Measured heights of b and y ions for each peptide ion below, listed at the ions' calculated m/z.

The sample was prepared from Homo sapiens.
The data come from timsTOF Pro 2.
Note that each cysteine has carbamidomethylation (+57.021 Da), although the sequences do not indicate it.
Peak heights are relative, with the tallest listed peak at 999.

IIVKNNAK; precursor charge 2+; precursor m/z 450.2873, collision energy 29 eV
mz=326.24; i=49; label=b3
mz=332.19; i=125; label=y3
mz=446.24; i=359; label=y4
mz=454.34; i=69; label=b4
mz=568.38; i=131; label=b5
mz=574.33; i=672; label=y5
mz=673.40; i=999; label=y6
mz=682.42; i=120; label=b6
mz=753.46; i=131; label=b7
mz=786.48; i=473; label=y7

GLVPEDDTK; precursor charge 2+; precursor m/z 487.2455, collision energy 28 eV
mz=270.18; i=99; label=b3
mz=363.19; i=104; label=y3
mz=367.23; i=108; label=b4
mz=478.21; i=185; label=y4
mz=607.26; i=122; label=y5
mz=704.31; i=999; label=y6
mz=803.38; i=117; label=y7

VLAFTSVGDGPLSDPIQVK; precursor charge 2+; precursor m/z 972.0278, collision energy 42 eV
mz=246.18; i=311; label=y2
mz=284.20; i=391; label=b3
mz=374.24; i=558; label=y3
mz=431.27; i=521; label=b4
mz=532.31; i=384; label=b5
mz=584.38; i=999; label=y5
mz=619.34; i=348; label=b6
mz=699.40; i=355; label=y6
mz=718.41; i=239; label=b7
mz=775.43; i=558; label=b8
mz=786.44; i=608; label=y7
mz=890.46; i=326; label=b9
mz=899.52; i=152; label=y8
mz=947.48; i=87; label=b10
mz=996.57; i=232; label=y9
mz=1044.54; i=145; label=b11
mz=1053.59; i=362; label=y10
mz=1157.62; i=72; label=b12
mz=1168.62; i=434; label=y11
mz=1225.64; i=362; label=y12
mz=1244.65; i=80; label=b13
mz=1324.71; i=72; label=y13
mz=1359.68; i=181; label=b14
mz=1411.74; i=333; label=y14
mz=1512.79; i=210; label=y15
mz=1569.82; i=340; label=b16